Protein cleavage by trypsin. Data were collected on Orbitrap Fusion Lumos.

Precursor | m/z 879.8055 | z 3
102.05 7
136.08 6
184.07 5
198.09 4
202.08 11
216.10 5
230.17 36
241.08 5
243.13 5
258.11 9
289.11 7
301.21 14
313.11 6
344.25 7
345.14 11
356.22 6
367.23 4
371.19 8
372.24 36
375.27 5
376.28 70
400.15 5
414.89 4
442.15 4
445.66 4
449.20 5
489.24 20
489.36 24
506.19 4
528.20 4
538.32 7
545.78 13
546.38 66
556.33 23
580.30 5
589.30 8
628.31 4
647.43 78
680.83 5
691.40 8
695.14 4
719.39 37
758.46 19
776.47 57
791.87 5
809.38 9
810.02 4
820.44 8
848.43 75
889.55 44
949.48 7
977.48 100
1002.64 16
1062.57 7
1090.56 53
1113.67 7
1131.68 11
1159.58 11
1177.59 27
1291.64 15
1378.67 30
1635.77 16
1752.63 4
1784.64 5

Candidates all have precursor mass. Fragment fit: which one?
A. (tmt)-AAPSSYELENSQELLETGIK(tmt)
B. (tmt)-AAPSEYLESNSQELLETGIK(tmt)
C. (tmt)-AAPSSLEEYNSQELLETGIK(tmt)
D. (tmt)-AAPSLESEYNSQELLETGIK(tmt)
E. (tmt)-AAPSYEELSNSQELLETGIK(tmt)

Candidate E: (tmt)-AAPSYEELSNSQELLETGIK(tmt). b and y ions that find a matching peak: 15 for A, 17 for B, 15 for C, 15 for D and 19 for E.

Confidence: 99%
Peak labels:
102.05	imm. E
136.08	imm. Y
184.07	int. SN-18
198.09	int. SQ-18
202.08	int. SN
216.10	int. SQ
230.17	tag ion
243.13	int. EL
258.11	int. QE
289.11	int. SNS
301.21	b1
344.25	a2
345.14	int. SQE
356.22	int. ELL
371.19	int. QEL
372.24	b2
376.28	y1
489.36	y2
538.32	b4-18
546.38	y3
556.33	b4
647.43	y4
691.40	a5
719.39	b5
758.46	y5-18
776.47	y5
820.44	a6
848.43	b6
889.55	y6
949.48	a7
977.48	b7
1002.64	y7
1062.57	a8
1090.56	b8
1113.67	y8-18
1131.68	y8
1159.58	b9-18
1177.59	b9
1291.64	b10
1378.67	b11
1635.77	b13